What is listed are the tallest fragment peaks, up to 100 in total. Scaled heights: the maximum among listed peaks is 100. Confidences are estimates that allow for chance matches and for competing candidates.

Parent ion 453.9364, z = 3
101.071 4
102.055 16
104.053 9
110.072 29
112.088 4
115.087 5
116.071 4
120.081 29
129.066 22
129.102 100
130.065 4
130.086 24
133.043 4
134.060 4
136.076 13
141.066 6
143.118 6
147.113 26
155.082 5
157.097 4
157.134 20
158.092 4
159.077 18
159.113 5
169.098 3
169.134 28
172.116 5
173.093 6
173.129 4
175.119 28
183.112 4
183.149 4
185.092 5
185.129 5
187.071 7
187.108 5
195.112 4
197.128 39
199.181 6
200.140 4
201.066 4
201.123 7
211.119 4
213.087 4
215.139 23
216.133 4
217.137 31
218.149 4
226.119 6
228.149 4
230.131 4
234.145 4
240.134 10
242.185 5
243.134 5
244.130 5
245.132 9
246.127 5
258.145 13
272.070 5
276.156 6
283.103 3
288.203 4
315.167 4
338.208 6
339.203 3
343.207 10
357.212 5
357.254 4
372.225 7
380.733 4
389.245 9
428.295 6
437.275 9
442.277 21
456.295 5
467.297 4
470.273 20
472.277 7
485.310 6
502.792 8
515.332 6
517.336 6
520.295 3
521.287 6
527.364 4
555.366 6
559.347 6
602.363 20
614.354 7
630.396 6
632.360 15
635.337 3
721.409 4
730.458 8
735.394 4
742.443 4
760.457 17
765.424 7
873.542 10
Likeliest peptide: EILMLKDKLEK (98%)
Calculated monoisotopic mass: 1358.7843 Da | Matched intensity: 34% | Source protein: Serine/threonine-protein kinase MRCK beta (CDC42BPB, Q9Y5S2)
Fragment matches:
| m/z | ion |
|---|---|
| 102.055 | a1 |
| 104.053 | imm M |
| 129.102 | y1-H2O |
| 130.086 | y1-NH3 |
| 147.113 | y1 |
| 215.139 | a2 |
| 243.134 | b2 |
| 258.145 | y2-H2O |
| 276.156 | y2 |
| 338.208 | b3-H2O |
| 357.212 | LKD internal |
| 372.225 | y6-NH3++ |
| 380.733 | y6++ |
| 389.245 | y3 |
| 437.275 | y7++ |
| 485.310 | LKDK internal |
| 502.792 | y8++ |
| 517.336 | y4 |
| 614.354 | y5-H2O |
| 632.360 | y5 |
| 742.443 | y6-H2O |
| 760.457 | y6 |
| 873.542 | y7 |

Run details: Taxonomy: Homo sapiens. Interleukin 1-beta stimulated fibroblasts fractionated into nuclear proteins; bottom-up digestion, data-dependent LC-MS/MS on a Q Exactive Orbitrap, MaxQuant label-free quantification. Recorded for this sample: material: fibroblast cells; treatment: interleukin 1-beta; extract: nuclear protein fraction; method: data-dependent LC-MS/MS, Q Exactive, label-free. The enzyme used for digestion was trypsin. The method of fragmentation was HCD.